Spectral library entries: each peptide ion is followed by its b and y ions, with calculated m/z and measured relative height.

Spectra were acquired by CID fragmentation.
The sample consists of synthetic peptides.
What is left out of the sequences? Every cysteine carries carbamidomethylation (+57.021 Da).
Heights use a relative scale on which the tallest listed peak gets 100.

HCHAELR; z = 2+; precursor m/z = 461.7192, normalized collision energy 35
175.119 6 y1
288.203 75 y2
298.097 55 b2
313.174 2 y5²⁺
318.121 1 b5²⁺
374.663 3 b6²⁺
393.190 49 y6²⁺
417.246 13 y3
435.156 4 b3
488.283 19 y4
506.193 4 b4
625.342 100 y5
635.235 51 b5
748.320 7 b6
785.372 35 y6

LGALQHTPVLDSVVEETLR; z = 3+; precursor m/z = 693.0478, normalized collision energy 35
195.129 1 y3²⁺
242.150 1 b3
288.203 4 y2
324.172 1 y5²⁺
355.234 2 b4
361.203 1 b7²⁺
373.706 7 y6²⁺
389.251 7 y3
423.240 2 y7²⁺
459.264 6 b9²⁺
483.293 2 b5
515.806 9 b10²⁺
518.293 17 y4
524.269 2 y9²⁺
573.319 14 b11²⁺
580.812 4 y10²⁺
616.835 18 b12²⁺
620.352 3 b6
630.346 4 y11²⁺
647.336 39 y5
666.370 43 b13²⁺
678.872 9 y12²⁺
715.904 17 b14²⁺
721.399 2 b7
729.396 4 y13²⁺
746.404 100 y6
780.425 6 b15²⁺
818.452 1 b8
844.946 5 b16²⁺
845.473 16 y7
861.955 2 y15²⁺
895.470 10 b17²⁺
917.520 9 b9
918.497 7 y16²⁺
932.505 9 y8
952.012 3 b18²⁺
982.526 1 y18²⁺
1030.604 6 b10
1047.532 7 y9
1145.631 2 b11
1160.616 2 y10
1232.663 1 b12
1259.684 1 y11
1331.732 1 b13
1356.737 1 y12
1430.800 1 b14
1594.844 1 y14

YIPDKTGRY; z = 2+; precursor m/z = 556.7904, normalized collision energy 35
182.081 1 y1
248.629 1 y4²⁺
277.155 4 b2
312.677 2 y5²⁺
338.182 1 y2
370.190 1 y6²⁺
374.207 1 b3
388.203 1 b7²⁺
395.204 1 y3
418.717 100 y7²⁺
466.253 2 b8²⁺
475.259 2 y8²⁺
489.234 1 b4
496.251 4 y4
617.329 1 b5
624.346 5 y5
718.377 1 b6
739.373 2 y6
775.398 1 b7
836.426 24 y7
931.500 1 b8
949.510 1 y8

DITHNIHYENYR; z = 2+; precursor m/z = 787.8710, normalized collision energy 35
229.118 1 b2
330.166 1 b3
338.182 4 y2
416.209 1 b7²⁺
441.199 3 y6²⁺
452.225 15 y3
467.225 10 b4
497.741 1 y7²⁺
554.762 6 y8²⁺
562.262 1 b9²⁺
581.268 52 y4
619.283 2 b10²⁺
623.292 65 y9²⁺
673.815 79 y10²⁺
694.352 38 b6
700.815 2 b11²⁺
730.357 51 y11²⁺
744.331 49 y5
831.411 19 b7
881.390 100 y6
994.474 53 y7
1108.517 51 y8
1123.517 10 b9
1237.560 3 b10
1245.576 8 y9
1346.624 2 y10
1400.623 4 b11
1459.708 1 y11

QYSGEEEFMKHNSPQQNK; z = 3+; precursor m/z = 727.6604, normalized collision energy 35
259.140 3 y4²⁺
261.156 5 y2
292.129 5 b2
307.666 4 y5²⁺
379.161 3 b3
389.214 4 y3
408.204 2 y7²⁺
436.183 2 b4
476.733 53 y8²⁺
517.273 4 y4
540.781 12 y9²⁺
565.225 4 b5
606.301 18 y10²⁺
614.326 39 y5
615.261 26 b10²⁺
679.835 40 y11²⁺
694.268 2 b6
701.358 28 y6
740.812 2 b12²⁺
744.357 29 y12²⁺
784.328 3 b13²⁺
808.878 62 y13²⁺
815.401 29 y7
823.310 2 b7
873.399 10 y14²⁺
901.910 28 y15²⁺
945.426 100 y16²⁺
952.460 37 y8
960.913 3 b16²⁺
970.379 1 b8
1017.934 4 b17²⁺
1026.958 4 y17²⁺
1080.554 2 y9
1101.419 2 b9
1211.595 15 y10
1229.514 2 b10
1358.663 1 y11

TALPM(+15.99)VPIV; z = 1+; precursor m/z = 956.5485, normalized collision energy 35
286.176 1 b3
328.223 4 y3
383.229 1 b4
427.292 9 y4
530.264 3 b5
574.327 1 y5
629.333 94 b6
671.380 100 y6
726.385 3 b7
784.464 26 y7
839.470 21 b8
855.501 1 y8